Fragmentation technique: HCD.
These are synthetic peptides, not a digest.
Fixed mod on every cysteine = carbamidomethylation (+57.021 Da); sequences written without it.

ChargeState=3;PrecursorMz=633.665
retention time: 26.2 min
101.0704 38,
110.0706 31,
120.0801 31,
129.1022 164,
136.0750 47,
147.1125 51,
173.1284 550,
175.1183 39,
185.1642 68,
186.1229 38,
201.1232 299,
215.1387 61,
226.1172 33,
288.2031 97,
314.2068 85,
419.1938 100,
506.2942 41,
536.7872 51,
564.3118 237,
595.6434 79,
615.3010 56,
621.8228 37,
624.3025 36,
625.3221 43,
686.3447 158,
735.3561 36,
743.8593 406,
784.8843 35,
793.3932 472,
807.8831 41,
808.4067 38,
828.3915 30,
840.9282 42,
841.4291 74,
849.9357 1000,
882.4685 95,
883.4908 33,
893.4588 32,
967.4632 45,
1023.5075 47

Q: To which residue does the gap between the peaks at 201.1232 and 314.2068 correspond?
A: Measured gap 113.0836 versus residue mass 113.0841: a match to leucine or isoleucine (L/I).

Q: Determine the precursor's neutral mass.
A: Evaluating 3 × (m/z − 1.00728) gives 1897.973 Da.

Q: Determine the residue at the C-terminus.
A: Arginine, i.e. R.

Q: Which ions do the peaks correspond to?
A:
173.1284  a2
175.1183  y1
201.1232  b2
288.2031  y2
314.2068  b3
564.3118  y9++
621.8228  y10++
686.3447  y11++
743.8593  y12++
784.8843  y13-NH3++
793.3932  y13++
840.9282  y14-H2O++
841.4291  y14-NH3++
849.9357  y14++
882.4685  y7-H2O

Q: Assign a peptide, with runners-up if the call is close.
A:
  TVLVDEDARPEEKELR, 99%

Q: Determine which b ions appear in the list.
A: b2 and b3.